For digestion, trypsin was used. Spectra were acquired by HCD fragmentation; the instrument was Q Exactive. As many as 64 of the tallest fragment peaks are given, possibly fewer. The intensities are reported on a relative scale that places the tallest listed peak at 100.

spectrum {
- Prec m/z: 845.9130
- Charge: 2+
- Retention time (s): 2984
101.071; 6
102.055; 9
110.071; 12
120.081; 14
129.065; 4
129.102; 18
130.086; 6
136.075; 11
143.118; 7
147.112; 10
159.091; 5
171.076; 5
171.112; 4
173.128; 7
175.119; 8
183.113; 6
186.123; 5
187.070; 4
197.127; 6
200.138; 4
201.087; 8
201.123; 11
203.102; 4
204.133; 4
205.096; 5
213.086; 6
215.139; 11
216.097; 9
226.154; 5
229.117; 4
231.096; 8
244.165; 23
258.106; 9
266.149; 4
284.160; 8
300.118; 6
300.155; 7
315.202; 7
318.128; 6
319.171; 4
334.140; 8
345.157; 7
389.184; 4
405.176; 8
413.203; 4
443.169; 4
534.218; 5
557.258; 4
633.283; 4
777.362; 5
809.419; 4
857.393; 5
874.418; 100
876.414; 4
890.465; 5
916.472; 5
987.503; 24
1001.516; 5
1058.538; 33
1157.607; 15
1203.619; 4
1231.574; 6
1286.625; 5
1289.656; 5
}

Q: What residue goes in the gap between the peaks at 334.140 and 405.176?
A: Measured gap 71.036 versus residue mass 71.037: a match to alanine (A).

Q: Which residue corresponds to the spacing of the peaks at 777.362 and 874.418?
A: The gap equals 97.056 and corresponds to proline (P), which has a residue mass of 97.053.

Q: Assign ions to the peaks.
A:
175.119: y1
319.171: y3
777.362: y8
389.184: y8++
874.418: y9
987.503: y10
1058.538: y11
1157.607: y12
205.096: b2
334.140: b3
405.176: b4
534.218: b5
633.283: b6
857.393: y9-NH3
143.118: int. VA-CO
171.112: int. VA
187.070: int. GE
201.087: int. EA
201.123: int. EV-CO
229.117: int. EV
258.106: int. GEA
300.155: int. AEV
345.157: int. C[Carbamidomethyl]AI
443.169: int. PGGC[Carbamidomethyl]A
102.055: immonium E
120.081: immonium F

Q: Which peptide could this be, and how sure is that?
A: FGEAEVALPGGC[Carbamidomethyl]AIGSR [0.99]

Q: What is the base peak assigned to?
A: m/z 874.418 is assigned as y9, that is, the last 9 residues (PGGCAIGSR), charge 1+.

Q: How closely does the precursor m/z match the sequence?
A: Computed m/z 845.9145, giving -1.8 ppm error.

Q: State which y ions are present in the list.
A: y1, y3, y8, y9, y10, y11 and y12.